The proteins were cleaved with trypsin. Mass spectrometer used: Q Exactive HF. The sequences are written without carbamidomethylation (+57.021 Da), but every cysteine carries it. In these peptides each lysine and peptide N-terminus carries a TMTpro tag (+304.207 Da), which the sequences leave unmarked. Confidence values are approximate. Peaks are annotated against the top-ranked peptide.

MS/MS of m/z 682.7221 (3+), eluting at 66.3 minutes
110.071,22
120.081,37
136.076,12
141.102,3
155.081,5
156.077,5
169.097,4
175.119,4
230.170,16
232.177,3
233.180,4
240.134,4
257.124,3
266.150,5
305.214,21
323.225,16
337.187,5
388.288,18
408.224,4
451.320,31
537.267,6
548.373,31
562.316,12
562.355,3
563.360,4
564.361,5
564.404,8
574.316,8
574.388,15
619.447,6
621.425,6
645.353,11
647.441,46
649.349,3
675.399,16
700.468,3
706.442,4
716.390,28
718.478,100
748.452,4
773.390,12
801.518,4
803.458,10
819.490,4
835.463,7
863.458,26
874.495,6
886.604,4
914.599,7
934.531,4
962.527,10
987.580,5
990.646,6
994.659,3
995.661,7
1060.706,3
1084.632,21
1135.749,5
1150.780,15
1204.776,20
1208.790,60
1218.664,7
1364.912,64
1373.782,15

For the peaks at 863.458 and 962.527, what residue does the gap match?
A residue mass of 99.068, that of valine (V), matches the observed gap of 99.069.

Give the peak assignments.
y1 +K: 451.32
y2 +P: 548.37
y4 +AE: 748.45
y5 +A: 819.49
y7 +PA: 987.58
y8 +P: 1084.63
y14 3+: 562.32
b3 +GPN[Deamidated]: 574.32
b4 +A: 645.35
b5 +A: 716.39
b6 +F: 863.46
b7 +V: 962.53
a6: 835.46
a7: 934.53
internal-PAA: 240.13
internal-PPA: 266.15
internal-PPAA: 337.19
internal-PPAAA: 408.22
internal-PPAAAE: 537.27
imm F: 120.08
whole tag: 305.21

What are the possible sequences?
{"GPN[Deamidated]AAFVPPAAAEPK": "95%"}